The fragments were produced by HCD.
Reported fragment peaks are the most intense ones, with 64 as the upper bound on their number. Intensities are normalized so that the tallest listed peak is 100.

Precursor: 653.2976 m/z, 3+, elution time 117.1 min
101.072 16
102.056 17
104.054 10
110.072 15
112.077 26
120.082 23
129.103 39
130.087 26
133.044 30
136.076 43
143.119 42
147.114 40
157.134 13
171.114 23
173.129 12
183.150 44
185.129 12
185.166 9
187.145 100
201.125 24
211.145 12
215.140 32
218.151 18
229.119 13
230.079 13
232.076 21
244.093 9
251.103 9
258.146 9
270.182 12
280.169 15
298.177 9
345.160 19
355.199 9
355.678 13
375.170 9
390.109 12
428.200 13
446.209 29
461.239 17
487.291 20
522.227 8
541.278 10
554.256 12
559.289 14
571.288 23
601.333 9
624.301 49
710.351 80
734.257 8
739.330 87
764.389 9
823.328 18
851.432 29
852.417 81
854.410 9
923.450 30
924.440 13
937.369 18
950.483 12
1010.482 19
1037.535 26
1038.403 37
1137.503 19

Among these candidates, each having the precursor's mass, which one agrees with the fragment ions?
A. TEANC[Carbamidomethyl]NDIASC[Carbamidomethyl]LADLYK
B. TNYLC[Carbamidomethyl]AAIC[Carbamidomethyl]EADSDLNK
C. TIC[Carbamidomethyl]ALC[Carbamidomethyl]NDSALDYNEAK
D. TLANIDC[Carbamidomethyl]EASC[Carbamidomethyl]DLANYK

Option C: TIC[Carbamidomethyl]ALC[Carbamidomethyl]NDSALDYNEAK. Matched b and y ions stand at 1 for A, 2 for B, 12 for C and 2 for D.

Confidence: 99%
Fragment assignments:
147.114,y1
218.151,y2
461.239,y4
624.301,y5
739.330,y6
852.417,y7
923.450,y8
1010.482,y9
215.140,b2
375.170,b3
446.209,b4
559.289,b5
129.103,y1-H2O
130.087,y1-NH3
201.125,y2-NH3
554.256,y10-H2O^2+
428.200,b4-H2O
541.278,b5-H2O
187.145,a2
157.134,int. AL-CO
185.129,int. AL
229.119,int. LD
230.079,int. ND
232.076,int. C[Carbamidomethyl]A
244.093,int. NE
345.160,int. IC[Carbamidomethyl]A
390.109,int. C[Carbamidomethyl]ND
102.056,imm(E)
133.044,imm(C(cam))
136.076,imm(Y)